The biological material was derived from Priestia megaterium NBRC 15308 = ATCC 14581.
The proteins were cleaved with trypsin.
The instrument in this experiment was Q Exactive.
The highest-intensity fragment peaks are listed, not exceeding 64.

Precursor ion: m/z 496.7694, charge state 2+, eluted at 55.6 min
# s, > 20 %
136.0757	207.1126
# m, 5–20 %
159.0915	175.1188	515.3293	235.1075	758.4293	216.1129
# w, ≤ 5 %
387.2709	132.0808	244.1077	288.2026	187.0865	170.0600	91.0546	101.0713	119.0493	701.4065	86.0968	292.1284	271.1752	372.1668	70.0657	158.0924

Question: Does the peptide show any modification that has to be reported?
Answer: No reportable modification.

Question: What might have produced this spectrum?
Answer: AYGWQVIR, probability 0.99

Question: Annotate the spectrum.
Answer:
* 86.0968 = imm L/I
* 101.0713 = imm Q
* 136.0757 = imm Y
* 158.0924 = y1-NH3
* 159.0915 = imm W
* 175.1188 = y1
* 207.1126 = a2
* 216.1129 = internal GW-CO
* 235.1075 = b2
* 244.1077 = internal GW
* 271.1752 = y2-NH3
* 288.2026 = y2
* 292.1284 = b3
* 372.1668 = internal GWQ
* 387.2709 = y3
* 515.3293 = y4
* 701.4065 = y5
* 758.4293 = y6

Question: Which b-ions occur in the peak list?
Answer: b2 and b3.